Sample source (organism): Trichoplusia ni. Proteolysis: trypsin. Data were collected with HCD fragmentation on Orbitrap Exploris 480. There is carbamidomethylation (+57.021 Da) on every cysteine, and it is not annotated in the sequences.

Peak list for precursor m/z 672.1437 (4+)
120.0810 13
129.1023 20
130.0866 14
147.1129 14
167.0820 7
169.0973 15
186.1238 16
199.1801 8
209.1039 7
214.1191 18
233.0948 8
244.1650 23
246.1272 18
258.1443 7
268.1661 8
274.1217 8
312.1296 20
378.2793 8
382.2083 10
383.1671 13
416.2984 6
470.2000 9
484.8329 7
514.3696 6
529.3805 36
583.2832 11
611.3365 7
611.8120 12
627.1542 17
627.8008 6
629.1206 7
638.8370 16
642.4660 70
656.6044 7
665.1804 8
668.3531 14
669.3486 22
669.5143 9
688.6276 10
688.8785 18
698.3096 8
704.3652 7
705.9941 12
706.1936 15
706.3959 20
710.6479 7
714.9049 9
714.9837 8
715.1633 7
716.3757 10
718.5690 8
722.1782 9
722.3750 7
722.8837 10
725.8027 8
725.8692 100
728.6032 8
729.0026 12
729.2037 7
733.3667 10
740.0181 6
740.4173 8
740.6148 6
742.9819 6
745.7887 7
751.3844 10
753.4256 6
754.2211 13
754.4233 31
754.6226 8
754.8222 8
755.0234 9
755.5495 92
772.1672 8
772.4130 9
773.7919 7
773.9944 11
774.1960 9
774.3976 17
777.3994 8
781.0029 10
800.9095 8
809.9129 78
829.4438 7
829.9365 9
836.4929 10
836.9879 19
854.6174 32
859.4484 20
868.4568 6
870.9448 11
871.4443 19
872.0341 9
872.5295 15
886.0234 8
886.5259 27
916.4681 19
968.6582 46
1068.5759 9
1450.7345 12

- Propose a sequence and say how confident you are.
  SSHASLN(+0.98)GRPTLLDPAVNVLILRLK
ID confidence: 0.98

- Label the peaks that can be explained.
    129.1023 y1-H2O+
  130.0866 y1-NH3+
  147.1129 y1+
  169.0973 PA internal
  186.1238 VN-CO internal
  209.1039 HA internal
  214.1191 VN internal
  268.1661 PAV internal
  312.1296 b3+
  378.2793 y6++
  382.2083 PAVN internal
  383.1671 b4+
  416.2984 y3+
  470.2000 b5+
  484.8329 y8++
  529.3805 y4+
  583.2832 b6+
  611.8120 b12++
  642.4660 y5+
  668.3531 b13++
  698.3096 b7+
  725.8692 b14++
  755.5495 y6+
  774.3976 b15++
  800.9095 b16-H2O++
  809.9129 b16++
  854.6174 y7+
  859.4484 b17++
  916.4681 b18++
  968.6582 y8+
  1450.7345 b14+

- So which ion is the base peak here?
  At m/z 725.8692: b14++, corresponding to the first 14 residues (SSHASLNGRPTLLD), charge 2+.

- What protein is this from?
  Pre-mRNA-splicing regulator female-lethal(2)D (LOC113505526, A0A7E5WU53), residues 114 to 138.